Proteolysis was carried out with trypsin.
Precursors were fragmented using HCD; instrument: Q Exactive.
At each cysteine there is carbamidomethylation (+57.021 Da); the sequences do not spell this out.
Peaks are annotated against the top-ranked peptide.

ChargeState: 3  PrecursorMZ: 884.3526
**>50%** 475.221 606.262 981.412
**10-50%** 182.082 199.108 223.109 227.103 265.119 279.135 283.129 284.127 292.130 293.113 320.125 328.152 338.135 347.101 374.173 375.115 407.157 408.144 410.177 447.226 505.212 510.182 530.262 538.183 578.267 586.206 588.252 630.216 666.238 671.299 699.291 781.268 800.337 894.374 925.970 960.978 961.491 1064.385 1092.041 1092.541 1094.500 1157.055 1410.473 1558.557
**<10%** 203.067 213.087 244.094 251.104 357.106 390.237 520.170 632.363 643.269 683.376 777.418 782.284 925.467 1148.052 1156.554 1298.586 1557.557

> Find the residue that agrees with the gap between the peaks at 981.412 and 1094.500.
The distance between the peaks is 113.088, which fits the residue mass of leucine or isoleucine (L/I), 113.084.

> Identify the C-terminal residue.
Y, tyrosine.

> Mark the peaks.
182.082  y1
283.129  y2
894.374  y7
981.412  y8
1094.500  y9
1298.586  y11
203.067  b2
375.115  b4
538.183  b5
666.238  b6
781.268  b7
1064.385  b10
1410.473  b13
1557.557  b14
265.119  y2-H2O
357.106  b4-H2O
520.170  b5-H2O
510.182  a5
284.127  int PDA
347.101  int DAC
407.157  int DYQ
447.226  int EGFI
1558.557  b14 13C

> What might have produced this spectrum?
SDGDYQDPDACEGFISCSNHITY
Reliability: near certain

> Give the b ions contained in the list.
b2, b4, b5, b6, b7, b10, b13 and b14.

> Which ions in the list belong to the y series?
y1, y2, y7, y8, y9 and y11.